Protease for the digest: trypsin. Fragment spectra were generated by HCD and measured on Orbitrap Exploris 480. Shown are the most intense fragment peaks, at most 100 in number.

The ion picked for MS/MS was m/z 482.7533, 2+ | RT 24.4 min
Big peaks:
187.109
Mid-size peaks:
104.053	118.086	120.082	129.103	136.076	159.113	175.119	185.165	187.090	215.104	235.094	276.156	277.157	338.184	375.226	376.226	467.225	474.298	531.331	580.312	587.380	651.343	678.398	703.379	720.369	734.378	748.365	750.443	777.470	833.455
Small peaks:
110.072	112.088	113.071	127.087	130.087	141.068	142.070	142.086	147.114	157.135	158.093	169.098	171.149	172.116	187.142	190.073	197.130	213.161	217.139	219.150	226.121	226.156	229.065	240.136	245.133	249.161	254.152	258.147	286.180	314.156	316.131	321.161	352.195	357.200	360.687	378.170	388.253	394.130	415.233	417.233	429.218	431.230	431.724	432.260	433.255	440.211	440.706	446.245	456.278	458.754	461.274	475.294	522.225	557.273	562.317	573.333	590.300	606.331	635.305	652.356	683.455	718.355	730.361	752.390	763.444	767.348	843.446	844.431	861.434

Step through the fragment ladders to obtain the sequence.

At charge 2+, a precursor m/z of 482.7533 gives a neutral mass of 963.492 Da.

The y ladder begins at 19.018 (water plus a proton) and is read from the C-terminus:
y1 175.119: +156.101 = R
y2 338.184: +163.065 = Y
y3 467.225: +129.041 = E
y4 580.312: +113.087 = L/I
y5 651.343: +71.031 = A
y6 720.369: +69.026 = S(-18.01)
y7 833.455: +113.086 = L/I
Gap between the last y ion and the whole peptide (MH+): 131.04 = M

b series, N-terminal residue first, counted from a proton (1.007):
b2 245.133: +244.126 = maybe F + P, or L/I + M; order not shown
b3 314.156: +69.023 = S(-18.01)

Sequence matched: MLS(-h2o)ALEYR (theoretical mass 963.485 Da). Note that the steps do not separate L from I.

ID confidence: fairly confident
Peak identities: 104.053 (Imm-M), 112.088 (Imm-R-17), 136.076 (Imm-Y), 158.093 (y1-17), 175.119 (y1), 217.139 (a2), 245.133 (b2), 254.152 (internal-LS(-h2o)A), 314.156 (b3), 321.161 (y2-17), 338.184 (y2), 360.687 (y6^2+), 417.233 (y7^2+), 467.225 (y3), 580.312 (y4), 651.343 (y5), 720.369 (y6), 833.455 (y7)